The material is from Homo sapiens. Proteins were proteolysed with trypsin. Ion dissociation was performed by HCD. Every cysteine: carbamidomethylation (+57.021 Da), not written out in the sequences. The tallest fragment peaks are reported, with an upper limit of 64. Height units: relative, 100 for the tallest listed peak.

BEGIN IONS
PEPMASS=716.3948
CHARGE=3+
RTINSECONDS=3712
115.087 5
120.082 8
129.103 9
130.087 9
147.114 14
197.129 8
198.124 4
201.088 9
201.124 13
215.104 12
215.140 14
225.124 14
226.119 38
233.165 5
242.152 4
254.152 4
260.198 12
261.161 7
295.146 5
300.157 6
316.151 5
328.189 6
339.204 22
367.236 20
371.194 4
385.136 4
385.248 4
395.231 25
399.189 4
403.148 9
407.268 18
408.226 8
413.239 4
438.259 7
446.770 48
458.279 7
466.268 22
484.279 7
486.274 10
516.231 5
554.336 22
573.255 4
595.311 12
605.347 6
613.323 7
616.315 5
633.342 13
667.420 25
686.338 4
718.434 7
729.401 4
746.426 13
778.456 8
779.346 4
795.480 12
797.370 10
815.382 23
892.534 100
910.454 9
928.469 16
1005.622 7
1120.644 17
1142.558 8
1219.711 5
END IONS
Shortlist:
1) ELGLAESDIVDIPQLFFLK (high)
Monoisotopic mass: 2146.1562 Da | Mass error: +3.0 ppm | Bonds covered: 15 of 18 | Source protein: Protein-arginine deiminase type-1 (PADI1, Q9ULC6) | Protein positions: 557-575 | Organism: Homo sapiens | Precursor neutral mass: 2146.163 Da
Annotation:
- 147.114: y1
- 260.198: y2
- 407.268: y3
- 554.336: y4
- 667.420: y5
- 795.480: y6
- 892.534: y7
- 446.770: y7++
- 1005.622: y8
- 1120.644: y9
- 1219.711: y10
- 300.157: b3
- 413.239: b4
- 484.279: b5
- 613.323: b6
- 815.382: b8
- 928.469: b9
- 1142.558: b11
- 129.103: y1-H2O
- 130.087: y1-NH3
- 778.456: y6-NH3
- 438.259: y7-NH3++
- 225.124: b2-H2O
- 395.231: b4-H2O
- 466.268: b5-H2O
- 595.311: b6-H2O
- 797.370: b8-H2O
- 910.454: b9-H2O
- 215.140: a2
- 385.248: a4
- 198.124: internal PQ-CO
- 201.088: internal AE
- 215.104: internal VD
- 226.119: internal PQ
- 233.165: internal LF-CO
- 242.152: internal QL
- 261.161: internal LF
- 295.146: internal FF
- 316.151: internal SDI
- 328.189: internal DIV
- 339.204: internal IPQ
- 371.194: internal GLAE
- 403.148: internal AESD
- 486.274: internal PQLF
- 633.342: internal PQLFF
- 746.426: internal PQLFFL
- 120.082: immonium F